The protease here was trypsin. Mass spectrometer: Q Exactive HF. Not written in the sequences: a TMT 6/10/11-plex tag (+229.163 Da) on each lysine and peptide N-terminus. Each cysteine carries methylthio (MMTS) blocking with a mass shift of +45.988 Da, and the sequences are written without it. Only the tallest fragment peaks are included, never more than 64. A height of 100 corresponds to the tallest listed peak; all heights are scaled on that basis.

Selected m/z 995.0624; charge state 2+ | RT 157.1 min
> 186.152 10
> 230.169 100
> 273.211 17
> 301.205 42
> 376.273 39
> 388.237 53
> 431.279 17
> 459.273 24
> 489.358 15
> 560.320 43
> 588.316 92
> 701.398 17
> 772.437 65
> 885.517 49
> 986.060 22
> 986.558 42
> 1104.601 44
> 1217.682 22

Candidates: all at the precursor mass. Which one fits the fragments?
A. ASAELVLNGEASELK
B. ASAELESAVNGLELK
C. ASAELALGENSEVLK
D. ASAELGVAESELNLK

Choice C, ASAELALGENSEVLK.

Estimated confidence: high
Fragment annotation: 230.169 -> cleaved tag, 273.211 -> a1, 301.205 -> b1, 376.273 -> y1, 388.237 -> b2, 431.279 -> a3, 459.273 -> b3, 489.358 -> y2, 560.320 -> a4, 588.316 -> b4, 701.398 -> b5, 772.437 -> b6, 885.517 -> b7, 986.060 -> precursor-H2O²⁺, 986.558 -> precursor-H2O²⁺+i, 1104.601 -> y8, 1217.682 -> y9